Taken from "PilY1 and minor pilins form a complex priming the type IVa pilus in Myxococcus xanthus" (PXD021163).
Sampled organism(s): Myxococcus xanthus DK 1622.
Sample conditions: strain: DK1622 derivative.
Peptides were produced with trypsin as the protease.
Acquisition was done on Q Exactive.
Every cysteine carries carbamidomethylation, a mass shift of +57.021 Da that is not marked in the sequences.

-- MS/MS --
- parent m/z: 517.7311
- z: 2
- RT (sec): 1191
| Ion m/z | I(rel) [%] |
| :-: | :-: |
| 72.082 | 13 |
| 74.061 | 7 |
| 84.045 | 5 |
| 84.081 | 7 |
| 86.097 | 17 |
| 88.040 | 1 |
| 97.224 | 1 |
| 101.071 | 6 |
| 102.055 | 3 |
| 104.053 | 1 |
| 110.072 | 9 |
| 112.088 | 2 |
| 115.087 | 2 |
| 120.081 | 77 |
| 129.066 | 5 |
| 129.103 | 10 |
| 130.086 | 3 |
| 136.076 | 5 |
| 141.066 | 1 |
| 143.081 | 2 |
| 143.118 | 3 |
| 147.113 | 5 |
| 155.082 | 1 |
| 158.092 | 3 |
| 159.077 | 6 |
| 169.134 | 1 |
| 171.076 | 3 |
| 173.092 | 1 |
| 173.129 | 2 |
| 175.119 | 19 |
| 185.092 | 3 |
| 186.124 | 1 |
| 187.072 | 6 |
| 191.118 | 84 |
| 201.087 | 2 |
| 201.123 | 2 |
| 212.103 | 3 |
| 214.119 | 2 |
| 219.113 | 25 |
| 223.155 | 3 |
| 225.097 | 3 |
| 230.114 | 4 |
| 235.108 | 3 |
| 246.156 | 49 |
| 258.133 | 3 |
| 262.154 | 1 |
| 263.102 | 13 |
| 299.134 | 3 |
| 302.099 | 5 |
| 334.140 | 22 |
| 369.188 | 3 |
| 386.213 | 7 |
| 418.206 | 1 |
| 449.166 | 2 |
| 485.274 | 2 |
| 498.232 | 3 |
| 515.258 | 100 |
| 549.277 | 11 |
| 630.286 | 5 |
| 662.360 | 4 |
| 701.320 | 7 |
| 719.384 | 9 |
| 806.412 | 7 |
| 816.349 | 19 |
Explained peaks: y1 +R = 175.119 | y2 +A = 246.156 | y4 +GD = 418.206 | y5 +P = 515.258 | y5^2 = 258.133 | y6 +D = 630.286 | y7 +A = 701.320 | y8 +D = 816.349 | b2 +AF = 219.113 | b3 +D = 334.140 | y1-NH3 = 158.092 | y5-NH3 = 498.232 | a2 = 191.118 | internal-PG = 155.082 | internal-DA-CO = 159.077 | internal-DA = 187.072 | internal-FD-CO = 235.108 | internal-FD = 263.102 | internal-DAD = 302.099 | internal-FDAD = 449.166 | imm(D) = 88.040 | imm(R-NH3) = 112.088 | imm(F) = 120.081
Candidates, best first:
1. AFDADPGDAR | 0.99
Modifications: none
Elemental formula: C43H63N13O17
Theoretical neutral mass: 1033.4465 Da
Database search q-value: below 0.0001
Source protein: Tetratricopeptide repeat protein (MXAN_3438, Q1D6T8)
Species: Myxococcus xanthus
Further peaks fit a co-eluting peptide: GATSGIYPNR, 2+, precursor 518.27. Ions: b2 = 129.066 | b3 = 230.114 | y3 = 386.213 | y4 = 549.277 | y5 = 662.360 | y6 = 719.384 | y7 = 806.412